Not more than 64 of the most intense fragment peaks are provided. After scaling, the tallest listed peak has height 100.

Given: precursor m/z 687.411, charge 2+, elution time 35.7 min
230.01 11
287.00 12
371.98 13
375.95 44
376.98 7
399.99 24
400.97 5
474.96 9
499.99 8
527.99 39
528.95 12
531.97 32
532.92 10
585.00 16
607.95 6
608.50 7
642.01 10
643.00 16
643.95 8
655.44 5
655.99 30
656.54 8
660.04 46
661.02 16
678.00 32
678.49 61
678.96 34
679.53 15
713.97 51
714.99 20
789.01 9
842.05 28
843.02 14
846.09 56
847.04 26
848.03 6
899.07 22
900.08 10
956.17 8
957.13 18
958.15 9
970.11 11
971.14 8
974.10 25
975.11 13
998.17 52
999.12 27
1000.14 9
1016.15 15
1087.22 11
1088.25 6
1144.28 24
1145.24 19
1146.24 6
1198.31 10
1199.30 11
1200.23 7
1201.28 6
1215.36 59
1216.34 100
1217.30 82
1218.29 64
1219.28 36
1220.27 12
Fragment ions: y1 375.95, y2 474.96, y3 531.97, y4 660.04, y5 789.01, y6 846.09, y7 974.10, y8 1087.22, b2 399.99, b3 527.99, b4 585.00, b5 713.97, b6 842.05, b7 899.07, b8 998.17, y4-18 642.01, y4-17 643.00, y7-18 956.17, y7-17 957.13, a2 371.98, a3 499.99, parent-18^2+ 678.49, y1 isotope 376.98, b2 isotope 400.97, b3 isotope 528.95, y3 isotope 532.92, y4-17 isotope 643.95, y4 isotope 661.02, b5 isotope 714.99, b6 isotope 843.02, y6 isotope 847.04, b7 isotope 900.08, y7-17 isotope 958.15, y7 isotope 975.11, b8 isotope 999.12, y8 isotope 1088.25
Peptide: (+229.16)-GLQGEQGVK(+229.16) (prob. 0.99)
PTMs: a TMT 6/10/11-plex tag on the N-terminus and a TMT 6/10/11-plex tag on K9 | Matched intensity: 55% | Bonds covered: 8 of 8 | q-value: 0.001 | Measured neutral mass: 1372.807 Da | Residues the ladder does not order: none

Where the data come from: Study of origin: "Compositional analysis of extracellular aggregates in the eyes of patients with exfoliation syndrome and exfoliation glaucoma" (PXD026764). Species of origin: Homo sapiens. Sample details: material: lens capsule; fraction: 23% acetonitrile elution step. The digesting enzyme was trypsin. Setup: Orbitrap Fusion, CID. Fragment masses are of low resolution, good to about 0.5 m/z.